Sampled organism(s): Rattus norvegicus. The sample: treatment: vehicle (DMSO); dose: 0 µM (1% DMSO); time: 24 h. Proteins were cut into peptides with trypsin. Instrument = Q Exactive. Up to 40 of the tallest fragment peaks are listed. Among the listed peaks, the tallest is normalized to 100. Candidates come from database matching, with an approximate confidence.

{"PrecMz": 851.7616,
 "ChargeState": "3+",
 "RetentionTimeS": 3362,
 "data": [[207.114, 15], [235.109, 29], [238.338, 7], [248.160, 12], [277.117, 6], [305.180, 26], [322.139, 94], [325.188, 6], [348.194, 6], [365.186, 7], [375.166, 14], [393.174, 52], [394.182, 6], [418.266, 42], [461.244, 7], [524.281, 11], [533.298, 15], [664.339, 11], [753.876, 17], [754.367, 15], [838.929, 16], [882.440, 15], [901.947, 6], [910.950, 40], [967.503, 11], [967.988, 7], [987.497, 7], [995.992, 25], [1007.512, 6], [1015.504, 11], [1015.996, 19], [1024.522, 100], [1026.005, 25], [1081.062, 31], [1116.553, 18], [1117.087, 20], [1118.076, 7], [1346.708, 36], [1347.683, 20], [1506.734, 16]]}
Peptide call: SAYALGGLGSGIC[Carbamidomethyl]PNKETLMDLGTK 99%
Elemental formula: C109H181N29O37S2
Error: +0.6 ppm
Matched intensity: 84%
Cleavages seen: 16 of 24
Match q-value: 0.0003
Source protein: Carbamoyl-phosphate synthase [ammonia], mitochondrial (Cps1, P07756)
Residues: 588-612
Measured neutral mass: 2552.263 Da
Residues whose order the peaks leave open: S1-Y3, G11-I12, P14-K16, E17-L19, T24-K25
Marked peaks: int AY-CO 207.114, int AY 235.109, y2 248.160, y3 305.180, b3 322.139, int YAL 348.194, a4 365.186, b4-H2O 375.166, b4 393.174, y4 418.266, y5 533.298, y6 664.339, y13++ 753.876, y15++ 838.929, y16++ 882.440, y17-H2O++ 901.947, y17++ 910.950, y18++ 967.503, y19-NH3++ 987.497, y19++ 995.992, y9 1007.512, y20-H2O++ 1015.504, y20-NH3++ 1015.996, y20++ 1024.522, y21++ 1081.062, y22++ 1116.553, y12 1346.708, y13 1506.734